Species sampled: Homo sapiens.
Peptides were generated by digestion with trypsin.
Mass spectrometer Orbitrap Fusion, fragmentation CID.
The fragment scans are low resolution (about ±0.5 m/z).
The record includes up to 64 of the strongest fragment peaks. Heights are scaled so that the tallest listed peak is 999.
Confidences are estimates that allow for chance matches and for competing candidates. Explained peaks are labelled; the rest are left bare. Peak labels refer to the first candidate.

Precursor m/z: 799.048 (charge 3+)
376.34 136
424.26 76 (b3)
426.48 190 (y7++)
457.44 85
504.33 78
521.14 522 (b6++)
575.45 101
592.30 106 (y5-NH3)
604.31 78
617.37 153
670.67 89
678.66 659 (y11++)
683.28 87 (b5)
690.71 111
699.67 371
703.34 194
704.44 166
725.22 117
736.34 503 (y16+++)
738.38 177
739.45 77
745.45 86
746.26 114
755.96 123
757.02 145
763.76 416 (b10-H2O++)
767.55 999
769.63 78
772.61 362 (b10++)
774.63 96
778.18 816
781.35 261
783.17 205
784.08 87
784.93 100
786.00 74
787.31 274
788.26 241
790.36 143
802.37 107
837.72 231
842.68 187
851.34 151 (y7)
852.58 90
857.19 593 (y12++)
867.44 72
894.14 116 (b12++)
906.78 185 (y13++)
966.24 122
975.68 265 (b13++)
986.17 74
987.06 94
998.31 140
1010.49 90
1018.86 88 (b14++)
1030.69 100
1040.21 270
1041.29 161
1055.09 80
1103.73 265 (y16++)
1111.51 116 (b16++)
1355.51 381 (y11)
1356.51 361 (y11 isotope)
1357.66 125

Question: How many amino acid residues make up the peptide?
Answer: Length: 17 residues.

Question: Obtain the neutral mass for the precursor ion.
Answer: The m/z less the proton mass (1.00728), all multiplied by 3, is 2394.122 Da.

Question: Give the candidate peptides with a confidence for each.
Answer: (+42.01)-M(+15.99)FSC(+57.02)VK(+229.16)PYEDQNYSALR (firm)

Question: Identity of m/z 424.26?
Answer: For m/z 424.26, the assignment is b3: the first 3 residues (MFS), charge 1+.

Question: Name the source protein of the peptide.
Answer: Calpain-5 (CAPN5, O15484), residues 1 to 17.